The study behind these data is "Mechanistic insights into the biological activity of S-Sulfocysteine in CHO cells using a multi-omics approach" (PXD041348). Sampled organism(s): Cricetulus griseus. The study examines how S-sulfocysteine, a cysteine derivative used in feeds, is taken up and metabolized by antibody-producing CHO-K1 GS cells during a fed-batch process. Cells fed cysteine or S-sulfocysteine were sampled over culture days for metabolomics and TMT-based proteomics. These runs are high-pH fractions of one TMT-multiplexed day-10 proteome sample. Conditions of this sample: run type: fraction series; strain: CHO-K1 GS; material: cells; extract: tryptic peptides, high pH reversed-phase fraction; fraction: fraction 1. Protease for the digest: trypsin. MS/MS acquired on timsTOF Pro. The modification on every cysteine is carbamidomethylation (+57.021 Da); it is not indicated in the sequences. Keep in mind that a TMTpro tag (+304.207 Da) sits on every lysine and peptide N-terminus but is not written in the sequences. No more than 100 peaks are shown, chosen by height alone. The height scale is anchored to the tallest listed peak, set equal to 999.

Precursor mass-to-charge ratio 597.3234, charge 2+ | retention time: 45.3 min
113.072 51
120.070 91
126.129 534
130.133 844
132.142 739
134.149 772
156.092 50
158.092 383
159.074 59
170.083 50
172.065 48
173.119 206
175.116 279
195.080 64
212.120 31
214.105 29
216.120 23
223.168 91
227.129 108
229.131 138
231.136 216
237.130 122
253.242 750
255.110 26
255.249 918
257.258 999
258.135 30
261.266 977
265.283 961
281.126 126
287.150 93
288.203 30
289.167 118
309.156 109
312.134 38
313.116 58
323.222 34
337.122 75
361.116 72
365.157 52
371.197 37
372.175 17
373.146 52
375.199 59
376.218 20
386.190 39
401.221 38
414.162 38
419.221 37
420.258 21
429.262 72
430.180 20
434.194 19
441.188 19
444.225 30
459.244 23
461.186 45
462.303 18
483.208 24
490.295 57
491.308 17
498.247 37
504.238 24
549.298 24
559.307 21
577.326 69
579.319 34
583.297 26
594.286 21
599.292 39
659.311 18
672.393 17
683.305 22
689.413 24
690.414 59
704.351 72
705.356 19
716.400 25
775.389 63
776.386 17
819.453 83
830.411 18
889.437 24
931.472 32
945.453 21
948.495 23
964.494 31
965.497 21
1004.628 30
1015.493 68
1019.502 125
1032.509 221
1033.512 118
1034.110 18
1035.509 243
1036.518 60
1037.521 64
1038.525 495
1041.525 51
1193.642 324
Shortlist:
1. NASLEEAR (prob. 0.90)
Modified residues: only the fixed ones
Chemical formula: C43[13C]7H85N13[15N]2O18
Intensity explained: 34%
Source protein: Interleukin-1 receptor-associated kinase-like 2 (Irak2, G3GX41)
Position in protein: 488-495
Taxon: Cricetulus griseus
Residues the ladder does not order: none
Peak labels: 130.133 [reporter ion], 134.149 [reporter ion], 132.142 [reporter ion], 126.129 [reporter ion], 158.092 [y1-NH3], 1193.642 [precursor], 175.116 [y1], 229.131 [y2-NH3], 819.453 [b5], 704.351 [y6], 577.326 [b3], 775.389 [y7], 375.199 [y3], 690.414 [b4], 490.295 [b2], 931.472 [b6-NH3], 504.238 [y4], 948.495 [b6], 559.307 [b3-H2O], 705.356 [y6 iso1], 462.303 [a2], 672.393 [b4-H2O], 776.386 [y7 iso1]